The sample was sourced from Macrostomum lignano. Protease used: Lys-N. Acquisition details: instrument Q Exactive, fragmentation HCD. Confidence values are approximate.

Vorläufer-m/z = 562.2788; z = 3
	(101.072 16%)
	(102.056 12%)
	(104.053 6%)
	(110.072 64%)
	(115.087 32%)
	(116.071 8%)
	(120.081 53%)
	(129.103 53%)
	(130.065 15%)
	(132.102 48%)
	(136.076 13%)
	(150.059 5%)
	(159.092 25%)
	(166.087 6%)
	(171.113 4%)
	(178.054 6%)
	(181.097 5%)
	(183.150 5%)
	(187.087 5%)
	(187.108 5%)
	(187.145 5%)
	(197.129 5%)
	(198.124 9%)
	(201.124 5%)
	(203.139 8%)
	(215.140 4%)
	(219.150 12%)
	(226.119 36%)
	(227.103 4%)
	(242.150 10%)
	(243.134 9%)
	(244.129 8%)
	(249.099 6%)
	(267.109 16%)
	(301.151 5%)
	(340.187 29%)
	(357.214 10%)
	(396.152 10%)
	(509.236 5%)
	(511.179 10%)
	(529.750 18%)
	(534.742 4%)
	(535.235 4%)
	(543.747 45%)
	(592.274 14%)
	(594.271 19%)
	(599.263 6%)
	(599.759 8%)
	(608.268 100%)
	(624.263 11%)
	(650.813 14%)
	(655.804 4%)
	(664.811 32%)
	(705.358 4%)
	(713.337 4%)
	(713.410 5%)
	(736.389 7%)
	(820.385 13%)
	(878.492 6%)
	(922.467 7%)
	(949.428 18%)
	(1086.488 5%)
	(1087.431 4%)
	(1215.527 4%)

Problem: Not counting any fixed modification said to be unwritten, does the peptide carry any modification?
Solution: No.

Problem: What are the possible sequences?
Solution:
* KDGSGFIDEHELPQL - secure, 99%

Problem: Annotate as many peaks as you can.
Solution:
ion	m/z
immonium Q	101.072
immonium E	102.056
immonium H	110.072
immonium F	120.081
y1	132.102
b2-H2O	226.119
b2-NH3	227.103
y2-H2O	242.150
y2-NH3	243.134
b2	244.129
internal EH-H2O	249.099
internal EH	267.109
b3	301.151
y3-NH3	340.187
y3	357.214
internal EHE	396.152
internal EHEL	509.236
internal DEHE	511.179
b10-H2O 2+	534.742
b10-NH3 2+	535.235
b10 2+	543.747
b6	592.274
b11-H2O 2+	599.263
b11-NH3 2+	599.759
b11 2+	608.268
b12-H2O 2+	655.804
b12 2+	664.811
b7	705.358
b13 2+	713.337
b8	820.385
b9	949.428
b10	1086.488
b11	1215.527

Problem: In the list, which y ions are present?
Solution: y1 and y3.

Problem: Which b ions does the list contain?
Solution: b2, b3, b6, b7, b8, b9, b10, b11, b12 and b13.